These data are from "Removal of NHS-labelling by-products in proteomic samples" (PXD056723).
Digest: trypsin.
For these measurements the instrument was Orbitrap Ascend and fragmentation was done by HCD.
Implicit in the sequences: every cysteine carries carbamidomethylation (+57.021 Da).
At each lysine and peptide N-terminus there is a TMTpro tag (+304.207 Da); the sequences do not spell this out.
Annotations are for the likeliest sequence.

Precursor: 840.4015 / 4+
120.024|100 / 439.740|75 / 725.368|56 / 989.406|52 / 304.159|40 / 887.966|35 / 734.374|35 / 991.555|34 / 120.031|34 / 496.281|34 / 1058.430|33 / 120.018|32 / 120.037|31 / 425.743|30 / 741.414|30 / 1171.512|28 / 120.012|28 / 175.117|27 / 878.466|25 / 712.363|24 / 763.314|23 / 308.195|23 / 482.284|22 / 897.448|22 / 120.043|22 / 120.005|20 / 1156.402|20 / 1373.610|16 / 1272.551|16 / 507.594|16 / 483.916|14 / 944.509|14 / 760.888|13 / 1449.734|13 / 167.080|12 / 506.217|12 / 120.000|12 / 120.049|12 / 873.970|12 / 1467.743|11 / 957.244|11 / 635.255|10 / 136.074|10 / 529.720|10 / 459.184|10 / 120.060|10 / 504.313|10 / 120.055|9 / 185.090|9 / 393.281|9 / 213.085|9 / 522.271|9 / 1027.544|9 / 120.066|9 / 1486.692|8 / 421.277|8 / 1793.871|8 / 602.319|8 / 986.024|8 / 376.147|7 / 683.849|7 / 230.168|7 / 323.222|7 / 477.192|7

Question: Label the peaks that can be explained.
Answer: immonium Y = 136.074, y1 = 175.117, internal PD-CO = 185.090, internal PD = 213.085, y2 = 304.159, internal PPL = 308.195, internal PDY = 376.147, internal PPLL = 421.277, b5++ = 439.740, internal PDYT = 477.192, b6++ = 496.281, y4 = 506.217, b11+++ = 522.271, y9-H3PO4++ = 529.720, b8++ = 602.319, y5 = 635.255, b9++ = 683.849, b10-H2O++ = 725.368, b10++ = 734.374, b4 = 741.414, y6 = 763.314, b5 = 878.466, b13++ = 887.966, y16-H3PO4++ = 897.448, b14++ = 944.509, b15-H2O++ = 986.024, y8 = 989.406, b6 = 991.555, y9-H3PO4 = 1058.430, y9 = 1156.402, y10-H3PO4 = 1171.512, y11-H3PO4 = 1272.551, y12-H3PO4 = 1373.610, b10-H2O = 1449.734, b10 = 1467.743, y13-H3PO4 = 1486.692, y16-H3PO4 = 1793.871

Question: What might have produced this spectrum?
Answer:
  AHLDHIPDYTPPLLTTIS[+79.9663]PEQESDER, 99%